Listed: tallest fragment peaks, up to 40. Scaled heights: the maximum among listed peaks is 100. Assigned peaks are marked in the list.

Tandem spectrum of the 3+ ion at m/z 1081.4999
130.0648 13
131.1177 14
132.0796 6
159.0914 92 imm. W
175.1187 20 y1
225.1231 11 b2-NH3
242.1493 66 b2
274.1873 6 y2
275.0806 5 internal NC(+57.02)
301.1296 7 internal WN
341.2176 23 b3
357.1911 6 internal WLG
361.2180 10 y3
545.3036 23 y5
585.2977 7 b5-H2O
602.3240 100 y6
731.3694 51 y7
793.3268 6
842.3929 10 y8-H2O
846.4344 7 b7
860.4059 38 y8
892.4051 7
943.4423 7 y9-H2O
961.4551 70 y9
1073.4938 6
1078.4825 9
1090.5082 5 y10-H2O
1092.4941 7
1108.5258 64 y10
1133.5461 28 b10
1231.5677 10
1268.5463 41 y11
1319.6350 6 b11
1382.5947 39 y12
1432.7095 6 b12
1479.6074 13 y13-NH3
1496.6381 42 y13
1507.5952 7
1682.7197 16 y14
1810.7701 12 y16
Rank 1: IQVFDKDTGEWLGAWNNC(+57.02)FTEEGPSSVR
P(correct): 99%
Modified residues: carbamidomethylation on C18
Formula: C143H208N38O47S
Mass error: +0.1 ppm
Share of listed intensity explained: 91%
Bonds covered: 19 of 27
Neutral mass: 3241.478 Da

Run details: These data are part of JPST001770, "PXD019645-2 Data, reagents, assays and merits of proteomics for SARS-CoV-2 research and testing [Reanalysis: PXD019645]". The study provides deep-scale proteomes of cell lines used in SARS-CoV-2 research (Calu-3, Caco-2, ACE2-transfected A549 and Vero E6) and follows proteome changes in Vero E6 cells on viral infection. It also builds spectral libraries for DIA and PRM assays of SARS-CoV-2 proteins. The digestion used trypsin. What were the spectra measured on? Orbitrap Fusion Lumos.